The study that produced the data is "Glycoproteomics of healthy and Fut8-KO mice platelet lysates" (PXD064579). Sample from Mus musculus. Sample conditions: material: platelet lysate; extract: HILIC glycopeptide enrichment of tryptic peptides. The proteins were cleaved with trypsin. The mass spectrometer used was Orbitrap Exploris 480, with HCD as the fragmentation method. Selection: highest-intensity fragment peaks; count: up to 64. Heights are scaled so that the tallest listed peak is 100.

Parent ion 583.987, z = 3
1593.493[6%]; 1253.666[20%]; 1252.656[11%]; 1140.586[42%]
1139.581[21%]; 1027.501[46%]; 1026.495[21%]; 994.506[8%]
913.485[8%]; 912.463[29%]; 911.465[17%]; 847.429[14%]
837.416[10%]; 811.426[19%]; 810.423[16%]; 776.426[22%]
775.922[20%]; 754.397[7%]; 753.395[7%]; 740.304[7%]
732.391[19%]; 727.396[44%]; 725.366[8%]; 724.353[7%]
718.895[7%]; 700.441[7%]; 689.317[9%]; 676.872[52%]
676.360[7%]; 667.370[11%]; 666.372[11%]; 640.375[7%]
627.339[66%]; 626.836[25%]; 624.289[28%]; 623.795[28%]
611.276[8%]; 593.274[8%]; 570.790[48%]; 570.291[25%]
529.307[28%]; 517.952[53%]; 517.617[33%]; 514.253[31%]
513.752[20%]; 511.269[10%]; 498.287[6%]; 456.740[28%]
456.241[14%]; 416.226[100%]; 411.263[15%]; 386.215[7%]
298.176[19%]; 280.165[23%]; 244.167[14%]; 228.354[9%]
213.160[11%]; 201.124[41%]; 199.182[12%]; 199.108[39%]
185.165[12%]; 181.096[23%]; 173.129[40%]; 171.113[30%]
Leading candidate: LSPTVILDTGSHLPSGR
ID confidence: 0.99
Formula: C76H128N22O25; Calculated mass: 1748.9421 Da; Explained intensity: 34%; Bonds covered: 12 of 16; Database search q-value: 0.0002; Protein match: Multimerin-1 (Mmrn1, B2RPV6); Measured neutral mass: 1748.939 Da; Order not fixed by the main ion series: L1-S2, P14-R17
Ion assignments: 416.226: y4, 529.307: y5 +L, 666.372: y6 +H, 753.395: y7 +S, 810.423: y8 +G, 911.465: y9 +T, 456.241: y9++, 1026.495: y10 +D, 513.752: y10++, 1139.581: y11 +L, 570.291: y11++, 1252.656: y12 +I, 626.836: y12++, 676.360: y13++ +V, 201.124: b2 +LS, 298.176: b3 +P, 498.287: b5 +TV, 667.370: y13-H2O++, 280.165: b3-H2O, 173.129: a2, 411.263: internal-PTVI